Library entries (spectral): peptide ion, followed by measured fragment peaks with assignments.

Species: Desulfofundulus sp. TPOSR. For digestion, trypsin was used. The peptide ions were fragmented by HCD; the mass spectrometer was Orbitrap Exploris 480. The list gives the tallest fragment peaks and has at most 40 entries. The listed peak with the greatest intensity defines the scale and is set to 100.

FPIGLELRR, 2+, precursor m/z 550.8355
<peaks>
110.0717   11
112.0877   7 <immonium R-NH3>
120.0813   40 <immonium F>
129.1027   11
136.0767   10
175.1197   43 <y1>
183.1137   7
183.1498   12 <internal PI-CO>
191.1187   9
201.1238   6
211.1459   5 <internal PI>
217.1345   19 <a2>
219.1137   5
245.1293   23 <b2>
358.2144   6 <b3>
372.2339   7 <y6^2>
428.7715   9 <y7^2>
444.3053   7 <y3>
468.7872   22 <y8-NH3^2>
477.3005   100 <y8^2>
530.2748   7
540.8012   9
541.8281   24 <p-H2O^2>
542.3240   40 <p-NH3^2>
573.3480   5 <y4>
588.3283   14
658.6722   6
700.4393   6
714.3574   5
725.3944   7
726.4279   28 <y6-NH3>
743.4542   26 <y6>
838.4818   5
839.5126   14 <y7-NH3>
856.5463   18 <y7>
857.5375   5
881.4608   6
926.5396   14
927.5579   8
944.5696   12
</peaks>
Conf.: 0.99

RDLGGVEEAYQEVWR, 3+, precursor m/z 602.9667
<peaks>
102.0556   53 <immonium E>
120.0818   14
129.1031   23 <internal GV-CO>
136.0764   100 <immonium Y>
157.0990   8 <internal GV>
171.1138   8 <internal LG>
175.1195   27 <y1>
207.1142   9
241.0844   13 <internal EE-H2O>
258.1105   8 <internal QE>
259.0937   14 <internal EE>
350.1859   8 <y5-H2O^2>
350.6880   12
361.1998   28 <y2>
428.7148   13 <b8^2>
432.2112   9 <y6-NH3^2>
460.2735   26 <y3>
464.2335   9 <b9^2>
499.2641   53 <b5>
510.7746   7
570.3382   21 <a6>
589.3098   66 <y4>
598.3333   68 <b6>
699.3708   15
700.3473   30 <y5-NH3>
717.3723   89 <y5>
727.3771   73 <b7>
828.4201   12 <a8>
856.4218   75 <b8>
857.4146   28
864.4094   13
880.4335   64 <y6>
883.4945   9
899.4549   13
909.4371   8 <b9-H2O>
927.4565   61 <b9>
951.4741   26 <y7>
1062.5126   9 <y8-H2O>
1080.5089   21 <y8>
1090.5112   14 <b10>
</peaks>
Conf.: 0.99

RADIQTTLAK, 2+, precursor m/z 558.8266
<peaks>
129.1026   68 <y1-H2O>
130.0866   29 <y1-NH3>
147.1134   72 <y1>
218.1508   46 <y2>
229.1186   26
260.1974   25
300.1566   100 <internal ADI>
331.2348   51 <y3>
343.1726   18 <b3>
375.6991   33
384.7050   33 <b7-H2O^2>
385.2548   24
413.2412   20
460.2818   15
498.2843   13
503.6283   13
503.9550   43
504.2880   25
522.9628   40
523.2959   22
525.2886   42
525.6236   20
531.9705   12
537.3064   15
537.6382   93
537.9722   59
544.2952   23
550.3140   20 <p-NH3^2>
553.3045   12
584.3179   20 <b5>
616.3845   14
685.3715   13 <b6>
706.9026   18
738.9090   13
768.3997   25 <b7-H2O>
786.4130   52 <b7>
871.4987   26 <y8-H2O>
899.4915   41 <b8>
942.5494   17
970.5385   38 <b9>
</peaks>
Conf.: 0.99